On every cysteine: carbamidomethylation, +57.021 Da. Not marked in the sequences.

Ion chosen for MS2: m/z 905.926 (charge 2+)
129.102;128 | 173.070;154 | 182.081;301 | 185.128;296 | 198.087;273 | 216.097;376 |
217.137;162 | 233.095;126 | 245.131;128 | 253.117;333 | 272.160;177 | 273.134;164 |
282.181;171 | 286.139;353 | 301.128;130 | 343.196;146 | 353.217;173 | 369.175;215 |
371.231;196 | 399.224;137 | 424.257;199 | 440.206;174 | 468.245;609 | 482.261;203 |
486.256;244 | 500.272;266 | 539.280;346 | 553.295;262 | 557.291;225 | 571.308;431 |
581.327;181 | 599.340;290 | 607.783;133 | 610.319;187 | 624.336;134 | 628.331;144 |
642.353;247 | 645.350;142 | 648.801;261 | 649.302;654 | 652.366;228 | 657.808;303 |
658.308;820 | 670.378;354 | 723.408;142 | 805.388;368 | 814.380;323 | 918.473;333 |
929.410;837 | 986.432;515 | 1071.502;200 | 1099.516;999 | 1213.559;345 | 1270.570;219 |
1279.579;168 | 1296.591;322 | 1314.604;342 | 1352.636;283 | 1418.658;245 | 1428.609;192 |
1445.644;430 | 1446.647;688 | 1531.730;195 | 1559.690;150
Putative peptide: NWDRELDGLNTMIAY
Probability correct: 99%
Chemical formula: C79H119N21O26S
Calculated mass: 1809.8356 Da
Share of listed intensity explained: 38%
Backbone bonds with an ion: 10 of 14
Source protein: Catalase (SMACR_04557, A0A8S8ZIV8)
Residues: 751-765
Residues the ladder does not order: N1-W2, D3-L6
Peak labels: 1099.516 b9, 929.410 b7, 1446.647 b12 M+1, 986.432 b8, 1445.644 b12, 286.139 internal LDG, 1213.559 b10, 1314.604 b11, 253.117 y2, 814.380 b6, 1296.591 b11-H2O, 657.808 b11^2+, 182.081 y1, 648.801 b11-H2O^2+, 1428.609 b12-NH3, 273.134 a2, 399.224 internal LDGL, 301.128 b2

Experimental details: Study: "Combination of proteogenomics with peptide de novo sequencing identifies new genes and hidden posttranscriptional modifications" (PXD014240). Sample from Sordaria macrospora. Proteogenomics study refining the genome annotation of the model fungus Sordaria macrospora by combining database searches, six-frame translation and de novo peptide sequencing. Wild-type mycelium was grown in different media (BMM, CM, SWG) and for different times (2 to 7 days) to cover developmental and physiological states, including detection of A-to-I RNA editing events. Sample conditions: strain: R19027 (wild type); genotype: wild type; genome: PRJNA391581; material: mycelium; time: 7 days; medium: BMM liquid medium; method: trypsin digestion, pH 8. enzyme=trypsin.